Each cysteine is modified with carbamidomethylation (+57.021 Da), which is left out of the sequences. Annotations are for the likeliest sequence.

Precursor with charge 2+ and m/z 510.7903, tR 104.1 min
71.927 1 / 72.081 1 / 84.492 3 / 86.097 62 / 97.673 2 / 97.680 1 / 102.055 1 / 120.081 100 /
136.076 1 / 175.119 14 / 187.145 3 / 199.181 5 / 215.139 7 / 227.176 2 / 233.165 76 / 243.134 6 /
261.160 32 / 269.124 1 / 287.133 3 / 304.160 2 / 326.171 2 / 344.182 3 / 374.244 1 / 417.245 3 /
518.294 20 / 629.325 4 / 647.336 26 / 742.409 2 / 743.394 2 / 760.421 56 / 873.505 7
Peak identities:
| m/z | ion |
|---|---|
| 86.097 | imm(L/I) |
| 102.055 | imm(E) |
| 120.081 | imm(F) |
| 175.119 | y1 |
| 187.145 | internal-TI-CO |
| 199.181 | internal-LL-CO |
| 215.139 | internal-TI |
| 227.176 | internal-LL |
| 233.165 | a2 |
| 243.134 | internal-LE |
| 261.160 | b2 |
| 287.133 | y2-NH3 |
| 304.160 | y2 |
| 326.171 | internal-LET-H2O |
| 344.182 | internal-LET |
| 374.244 | b3 |
| 417.245 | y3 |
| 518.294 | y4 |
| 629.325 | y5-H2O |
| 647.336 | y5 |
| 742.409 | y6-H2O |
| 743.394 | y6-NH3 |
| 760.421 | y6 |
| 873.505 | y7 |
Call: FLLETIER
ID confidence: 0.99
Alternatives: nothing close
Modified residues: none; Elemental formula: C47H77N11O14; Mass error: +0.9 ppm; Bond coverage: 7 of 7; Protein match: Uncharacterized protein (LtaPh_3408100, A0A640KRK2); Location: 136-143; Taxon: Leishmania tarentolae; Precursor neutral mass: 1019.566 Da

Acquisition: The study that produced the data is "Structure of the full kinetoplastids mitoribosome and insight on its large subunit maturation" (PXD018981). Species in the dataset: Leishmania tarentolae and Trypanosoma cruzi cruzi. The digestion used trypsin. These are HCD spectra acquired on Q Exactive.